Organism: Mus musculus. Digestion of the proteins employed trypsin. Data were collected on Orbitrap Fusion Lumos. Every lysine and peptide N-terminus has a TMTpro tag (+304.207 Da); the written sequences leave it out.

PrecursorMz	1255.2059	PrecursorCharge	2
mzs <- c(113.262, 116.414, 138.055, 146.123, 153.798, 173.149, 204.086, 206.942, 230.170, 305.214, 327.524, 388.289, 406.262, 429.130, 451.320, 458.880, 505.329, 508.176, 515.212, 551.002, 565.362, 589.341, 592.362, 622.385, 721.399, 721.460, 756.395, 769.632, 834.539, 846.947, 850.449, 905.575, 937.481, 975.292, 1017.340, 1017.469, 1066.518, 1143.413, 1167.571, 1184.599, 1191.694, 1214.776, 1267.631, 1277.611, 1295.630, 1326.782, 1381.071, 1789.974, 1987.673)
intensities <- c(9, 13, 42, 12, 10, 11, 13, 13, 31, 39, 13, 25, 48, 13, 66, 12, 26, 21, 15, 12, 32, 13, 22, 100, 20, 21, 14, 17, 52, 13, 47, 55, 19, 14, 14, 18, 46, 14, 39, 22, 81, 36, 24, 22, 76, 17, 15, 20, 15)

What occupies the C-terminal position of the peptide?
Lysine, i.e. K.

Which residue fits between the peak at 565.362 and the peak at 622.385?
Spacing 57.023 -> glycine (G), residue mass 57.021.

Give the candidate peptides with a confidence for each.
TVSEESETQPLVALVGNK
Conf.: 0.99

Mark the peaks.
y1 451.320; y2 565.362; y3 622.385; y5 834.539; y6 905.575; y9 1214.776; b1 406.262; b2 505.329; b3 592.362; b4 721.399; b5 850.449; b6 937.481; b7 1066.518; b8 1167.571; b9 1295.630; b9-18 1277.611; a9 1267.631; intact tag 305.214

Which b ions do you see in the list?
b1, b2, b3, b4, b5, b6, b7, b8 and b9.

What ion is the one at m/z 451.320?
At m/z 451.320: y1, corresponding to the last residue (K), charge 1+.

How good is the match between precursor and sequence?
Calc. m/z 1255.2039, error +1.6 ppm.